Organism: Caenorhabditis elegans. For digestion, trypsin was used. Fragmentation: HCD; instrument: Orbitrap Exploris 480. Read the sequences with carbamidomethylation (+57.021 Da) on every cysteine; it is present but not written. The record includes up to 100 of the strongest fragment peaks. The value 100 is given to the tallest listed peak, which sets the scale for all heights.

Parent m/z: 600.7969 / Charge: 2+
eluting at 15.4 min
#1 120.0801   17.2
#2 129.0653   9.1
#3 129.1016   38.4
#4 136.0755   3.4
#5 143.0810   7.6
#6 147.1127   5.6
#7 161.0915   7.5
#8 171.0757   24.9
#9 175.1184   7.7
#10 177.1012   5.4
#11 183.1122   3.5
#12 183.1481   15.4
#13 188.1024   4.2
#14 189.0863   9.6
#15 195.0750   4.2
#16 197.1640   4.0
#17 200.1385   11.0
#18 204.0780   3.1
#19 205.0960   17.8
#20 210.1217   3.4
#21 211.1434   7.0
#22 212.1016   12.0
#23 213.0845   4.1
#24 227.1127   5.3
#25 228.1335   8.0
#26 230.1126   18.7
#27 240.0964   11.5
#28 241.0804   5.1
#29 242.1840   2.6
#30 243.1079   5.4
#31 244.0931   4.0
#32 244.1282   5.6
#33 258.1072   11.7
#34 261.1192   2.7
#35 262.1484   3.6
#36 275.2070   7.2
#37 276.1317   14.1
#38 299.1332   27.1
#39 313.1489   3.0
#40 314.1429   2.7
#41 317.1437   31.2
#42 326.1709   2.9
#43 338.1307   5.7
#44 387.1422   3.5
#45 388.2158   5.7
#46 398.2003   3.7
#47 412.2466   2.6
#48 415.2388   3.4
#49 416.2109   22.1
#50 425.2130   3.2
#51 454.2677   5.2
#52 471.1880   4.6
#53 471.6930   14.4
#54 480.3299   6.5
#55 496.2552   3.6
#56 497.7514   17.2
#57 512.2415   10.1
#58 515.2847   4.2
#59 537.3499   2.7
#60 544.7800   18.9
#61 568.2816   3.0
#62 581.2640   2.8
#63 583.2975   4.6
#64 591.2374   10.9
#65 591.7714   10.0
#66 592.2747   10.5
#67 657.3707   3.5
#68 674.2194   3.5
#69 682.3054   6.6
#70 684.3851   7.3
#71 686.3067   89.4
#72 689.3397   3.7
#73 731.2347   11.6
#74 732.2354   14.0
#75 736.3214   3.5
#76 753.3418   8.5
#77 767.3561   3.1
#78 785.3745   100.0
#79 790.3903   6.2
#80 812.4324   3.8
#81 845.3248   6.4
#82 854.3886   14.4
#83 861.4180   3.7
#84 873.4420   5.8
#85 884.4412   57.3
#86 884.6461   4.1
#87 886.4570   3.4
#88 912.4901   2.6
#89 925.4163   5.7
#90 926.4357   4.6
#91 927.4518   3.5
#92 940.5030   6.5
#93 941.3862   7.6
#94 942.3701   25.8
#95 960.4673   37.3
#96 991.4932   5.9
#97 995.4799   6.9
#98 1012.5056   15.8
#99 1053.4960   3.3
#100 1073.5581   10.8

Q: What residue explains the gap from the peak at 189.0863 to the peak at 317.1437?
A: The residue mass of glutamine (Q) is 128.0586, which matches the gap of 128.0574.

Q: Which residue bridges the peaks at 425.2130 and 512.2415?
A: With a residue mass of 87.0320, serine (S) matches the gap of 87.0285.

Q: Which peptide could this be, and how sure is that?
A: STQVVSSSYSR, probability 0.99

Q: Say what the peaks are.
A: 175.1184 -> y1; 262.1484 -> y2; 425.2130 -> y3; 512.2415 -> y4; 686.3067 -> y6; 785.3745 -> y7; 884.4412 -> y8; 1012.5056 -> y9; 189.0863 -> b2; 317.1437 -> b3; 416.2109 -> b4; 515.2847 -> b5; 689.3397 -> b7; 581.2640 -> y5-H2O; 767.3561 -> y7-H2O; 995.4799 -> y9-NH3; 497.7514 -> y9-H2O²⁺; 171.0757 -> b2-H2O; 299.1332 -> b3-H2O; 398.2003 -> b4-H2O; 161.0915 -> a2; 388.2158 -> a4; 592.2747 -> precursor-NH3²⁺; 200.1385 -> internal QV-CO; 212.1016 -> internal TQ-H2O; 228.1335 -> internal QV; 230.1126 -> internal TQ; 338.1307 -> internal SSY; 136.0755 -> Imm-Y

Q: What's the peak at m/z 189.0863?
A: The peak at m/z 189.0863 belongs to b2, i.e. the first 2 residues (ST), charge 1+.

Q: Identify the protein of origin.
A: Rho GTPase-activating protein 26 (CELE_T04C9.1, H2KZV6), residues 650 to 660.

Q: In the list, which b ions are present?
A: b2, b3, b4, b5 and b7.

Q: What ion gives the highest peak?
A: m/z 785.3745 represents y7, namely the last 7 residues (VSSSYSR), charge 1+.